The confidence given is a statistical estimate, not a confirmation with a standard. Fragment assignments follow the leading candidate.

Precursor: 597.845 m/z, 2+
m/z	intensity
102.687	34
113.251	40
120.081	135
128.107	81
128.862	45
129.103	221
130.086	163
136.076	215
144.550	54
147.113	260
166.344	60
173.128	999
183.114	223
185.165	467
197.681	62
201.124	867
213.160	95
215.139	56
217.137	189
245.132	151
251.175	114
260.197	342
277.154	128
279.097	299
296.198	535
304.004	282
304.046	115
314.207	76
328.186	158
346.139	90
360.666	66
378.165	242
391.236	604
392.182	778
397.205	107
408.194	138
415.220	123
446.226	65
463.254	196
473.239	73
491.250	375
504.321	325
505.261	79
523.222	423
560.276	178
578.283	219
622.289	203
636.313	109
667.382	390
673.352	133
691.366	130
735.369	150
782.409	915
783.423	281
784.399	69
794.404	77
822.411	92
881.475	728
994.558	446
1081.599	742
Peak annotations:
ion	m/z
y1	147.113
y2	260.197
y3	391.236
y4	504.321
y5	667.382
y6	782.409
y7	881.475
y8	994.558
y9	1081.599
b2	201.124
b3	314.207
b6	691.366
y1-H2O	129.103
y1-NH3	130.086
b2-H2O	183.114
b3-H2O	296.198
b6-H2O	673.352
a2	173.128
internal-LV-CO	185.165
internal-LV	213.160
internal-IM-CO	217.137
internal-IM	245.132
internal-YI	277.154
internal-DY	279.097
internal-LVD	328.186
internal-VDY	378.165
internal-DYI	392.182
internal-YIM	408.194
internal-SLVD	415.220
internal-LVDY	491.250
internal-DYIM	523.222
immonium Y	136.076
Possible identities: {"ISLVDYIMIK": "99%"}
Modifications: none
Molecular formula: C56H95N11O15S
Calculated monoisotopic mass: 1193.6730 Da
Backbone bonds with an ion: 9 of 9
From protein: DUF2443 domain-containing protein (HCBAA847_2337, A0AAI8QHZ7)
Protein positions: 28-37
Species: Helicobacter cinaedi

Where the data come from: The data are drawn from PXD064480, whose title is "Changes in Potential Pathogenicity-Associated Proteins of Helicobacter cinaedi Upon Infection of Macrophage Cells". Organism of origin: Helicobacter cinaedi CCUG 18818 = ATCC BAA-847. Experimental condition: strain: ATCC BAA-847. Proteins were cut into peptides with trypsin. Measurements were performed with Q Exactive HF as the instrument.